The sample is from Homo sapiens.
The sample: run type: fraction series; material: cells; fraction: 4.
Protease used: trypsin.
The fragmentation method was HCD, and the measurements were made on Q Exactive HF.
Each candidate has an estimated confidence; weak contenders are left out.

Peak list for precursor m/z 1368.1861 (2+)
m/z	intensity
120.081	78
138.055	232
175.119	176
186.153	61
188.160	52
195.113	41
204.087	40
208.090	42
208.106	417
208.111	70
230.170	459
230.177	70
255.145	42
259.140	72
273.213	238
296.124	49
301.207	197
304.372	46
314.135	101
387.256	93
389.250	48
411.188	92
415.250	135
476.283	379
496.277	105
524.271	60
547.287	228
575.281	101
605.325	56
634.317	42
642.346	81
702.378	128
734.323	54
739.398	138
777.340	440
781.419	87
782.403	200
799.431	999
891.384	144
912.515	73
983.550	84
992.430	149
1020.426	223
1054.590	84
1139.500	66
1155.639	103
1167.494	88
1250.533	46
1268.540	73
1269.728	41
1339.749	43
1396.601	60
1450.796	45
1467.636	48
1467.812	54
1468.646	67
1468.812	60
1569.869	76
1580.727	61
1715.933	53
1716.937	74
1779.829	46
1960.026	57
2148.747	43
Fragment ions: 175.119 is y1+ | 389.250 is y3+ | 476.283 is y4+ | 605.325 is y5+ | 702.378 is y6+ | 799.431 is y7+ | 912.515 is y8+ | 983.550 is y9+ | 1054.590 is y10+ | 1155.639 is y11+ | 1339.749 is y13+ | 1467.812 is y14+ | 1715.933 is y16+ | 301.207 is b1+ | 415.250 is b2+ | 575.281 is b3+ | 777.340 is b5+ | 891.384 is b6+ | 1020.426 is b7+ | 1167.494 is b8+ | 1268.540 is b9+ | 1396.601 is b10+ | 1467.636 is b11+ | 1580.727 is b12+ | 259.140 is y2-NH3+ | 781.419 is y7-H2O+ | 782.403 is y7-NH3+ | 1450.796 is y14-NH3+ | 1250.533 is b9-H2O+ | 273.213 is a1+ | 387.256 is a2+ | 547.287 is a3+ | 992.430 is a7+ | 1139.500 is a8+ | 195.113 is internal PP | 296.124 is internal PES-H2O | 314.135 is internal PES | 411.188 is internal PPES | 524.271 is internal PPESL | 120.081 is F immonium | 230.170 is whole tag | 1468.646 is b11+ iso1 | 1468.812 is y14+ iso1 | 1716.937 is y16+ iso1
Potential peptides: {"(+229.16)-ANC(+57.02)SDNEFTQALTAAIPPESLTR": "99%"}
Share of listed intensity explained: 78%; Bond coverage: 20 of 22; Protein: MICOS complex subunit MIC60 (IMMT, Q16891); Protein positions: 601-623